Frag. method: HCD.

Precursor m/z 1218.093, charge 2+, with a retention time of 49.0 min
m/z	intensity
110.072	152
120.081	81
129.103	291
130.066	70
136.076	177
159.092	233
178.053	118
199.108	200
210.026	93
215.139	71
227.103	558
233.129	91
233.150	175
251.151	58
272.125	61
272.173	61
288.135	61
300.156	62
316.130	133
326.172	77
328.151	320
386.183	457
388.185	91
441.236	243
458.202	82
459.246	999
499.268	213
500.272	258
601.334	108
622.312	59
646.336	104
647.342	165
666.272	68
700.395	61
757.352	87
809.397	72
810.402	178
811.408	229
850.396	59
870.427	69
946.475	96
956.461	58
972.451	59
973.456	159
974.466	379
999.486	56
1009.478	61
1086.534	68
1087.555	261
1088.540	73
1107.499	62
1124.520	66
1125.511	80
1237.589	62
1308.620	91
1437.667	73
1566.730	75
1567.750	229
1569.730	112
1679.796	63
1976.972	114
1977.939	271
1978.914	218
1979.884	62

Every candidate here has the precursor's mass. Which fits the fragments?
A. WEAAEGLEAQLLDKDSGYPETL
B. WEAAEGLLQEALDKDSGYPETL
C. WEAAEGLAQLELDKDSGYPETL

WEAAEGLLQEALDKDSGYPETL, candidate B. Ion types: b and y; matched: 10 for A, 13 for B and 11 for C.

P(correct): 99%
Peak identities:
- Y immonium, 136.076
- W immonium, 159.092
- y2-H2O, 215.139
- y2, 233.150
- int. EAA, 272.125
- a2, 288.135
- int. EGL, 300.156
- b2, 316.130
- int. PET, 328.151
- y4-H2O, 441.236
- b4, 458.202
- y4, 459.246
- y5, 622.312
- b7, 757.352
- b8, 870.427
- y9, 1009.478
- y10-NH3, 1107.499
- y10, 1124.520
- y11, 1237.589
- y12, 1308.620
- y13, 1437.667
- y18, 1977.939